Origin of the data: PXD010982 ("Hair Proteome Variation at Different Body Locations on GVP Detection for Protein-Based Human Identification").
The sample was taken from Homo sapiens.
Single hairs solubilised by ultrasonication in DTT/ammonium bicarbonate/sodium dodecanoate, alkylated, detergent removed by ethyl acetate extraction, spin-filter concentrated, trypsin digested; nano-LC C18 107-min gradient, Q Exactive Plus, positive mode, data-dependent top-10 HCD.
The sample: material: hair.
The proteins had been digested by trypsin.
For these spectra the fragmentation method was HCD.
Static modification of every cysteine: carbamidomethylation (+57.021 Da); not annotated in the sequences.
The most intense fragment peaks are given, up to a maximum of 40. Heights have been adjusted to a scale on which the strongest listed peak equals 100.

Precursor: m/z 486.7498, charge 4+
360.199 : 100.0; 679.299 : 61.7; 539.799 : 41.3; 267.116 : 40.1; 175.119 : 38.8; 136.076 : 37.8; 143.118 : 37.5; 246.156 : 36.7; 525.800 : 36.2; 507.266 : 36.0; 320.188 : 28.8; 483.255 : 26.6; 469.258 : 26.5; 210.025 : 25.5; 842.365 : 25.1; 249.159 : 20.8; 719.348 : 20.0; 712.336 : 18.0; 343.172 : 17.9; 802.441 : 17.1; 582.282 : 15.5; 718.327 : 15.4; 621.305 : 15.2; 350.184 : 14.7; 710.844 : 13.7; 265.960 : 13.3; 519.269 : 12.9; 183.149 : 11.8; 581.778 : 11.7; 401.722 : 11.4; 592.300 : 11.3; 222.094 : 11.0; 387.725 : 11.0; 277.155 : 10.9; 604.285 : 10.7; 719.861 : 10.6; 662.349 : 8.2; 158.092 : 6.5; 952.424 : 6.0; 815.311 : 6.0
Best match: FCRKPIYLMNNFNAR (very strong)
Mods: only the fixed ones
Chemical formula: C87H134N26O21S2
Error: +2.2 ppm
Intensity explained: 54%
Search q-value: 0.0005
Species: Homo sapiens
Precursor neutral mass: 1942.970 Da
Annotation:
360.199 : 100.0 (y(3)+); 679.299 : 61.7 (none); 539.799 : 41.3 (b(8)++); 267.116 : 40.1 (none); 175.119 : 38.8 (y(1)+); 136.076 : 37.8 (Y immonium); 143.118 : 37.5 (none); 246.156 : 36.7 (y(2)+); 525.800 : 36.2 (none); 507.266 : 36.0 (y(4)+); 320.188 : 28.8 (none); 483.255 : 26.6 (b(7)++); 469.258 : 26.5 (none); 210.025 : 25.5 (none); 842.365 : 25.1 (none); 249.159 : 20.8 (int(IY-CO)); 719.348 : 20.0 (b(11)++); 712.336 : 18.0 (none); 343.172 : 17.9 (y(3)-NH3+); 802.441 : 17.1 (b(6)+); 582.282 : 15.5 (none); 718.327 : 15.4 (y(6)-NH3+); 621.305 : 15.2 (y(5)+); 350.184 : 14.7 (none); 710.844 : 13.7 (b(11)-NH3++); 265.960 : 13.3 (none); 519.269 : 12.9 (none); 183.149 : 11.8 (none); 581.778 : 11.7 (none); 401.722 : 11.4 (b(6)++); 592.300 : 11.3 (b(4)+); 222.094 : 11.0 (none); 387.725 : 11.0 (none); 277.155 : 10.9 (int(IY)); 604.285 : 10.7 (y(5)-NH3+); 719.861 : 10.6 (none); 662.349 : 8.2 (b(10)++); 158.092 : 6.5 (y(1)-NH3+); 952.424 : 6.0 (none); 815.311 : 6.0 (none)